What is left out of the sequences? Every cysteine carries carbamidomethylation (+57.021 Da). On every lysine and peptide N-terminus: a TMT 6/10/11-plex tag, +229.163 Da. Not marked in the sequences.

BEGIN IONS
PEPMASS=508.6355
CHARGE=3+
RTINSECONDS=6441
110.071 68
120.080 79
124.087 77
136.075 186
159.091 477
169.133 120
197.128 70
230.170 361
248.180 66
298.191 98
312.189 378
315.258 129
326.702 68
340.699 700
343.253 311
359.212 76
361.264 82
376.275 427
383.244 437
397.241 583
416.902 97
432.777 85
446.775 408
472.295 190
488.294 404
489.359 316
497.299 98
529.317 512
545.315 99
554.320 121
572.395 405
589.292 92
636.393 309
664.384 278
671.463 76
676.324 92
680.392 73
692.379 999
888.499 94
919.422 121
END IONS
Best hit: EIGYPVM[Oxidation]IK (99%)
Chemical formula: C65[13C]8H120N12[15N]2O18S
Intensity explained: 44%
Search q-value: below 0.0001
Protein match: Propionyl-CoA carboxylase alpha chain, mitochondrial (PCCA, A0ABI7WMW2)
Location: 240-248
Observed mass: 1522.885 Da
Order not shown by the fragments: P5-V6
Ion assignments: 136.075 immonium Y, 230.170 tag ion, 359.212 b1, 376.275 y1, 472.295 b2, 489.359 y2, 529.317 b3, 572.395 y3-CH4SO, 636.393 y3, 664.384 a4, 671.463 y4-CH4SO, 692.379 b4, 888.499 b6

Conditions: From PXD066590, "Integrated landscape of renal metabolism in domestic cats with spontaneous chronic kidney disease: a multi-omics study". Source species: Felis catus. Experimental condition: material: kidney cortex. Digestion was done with trypsin. The experiment used Orbitrap Fusion Lumos as its mass spectrometer.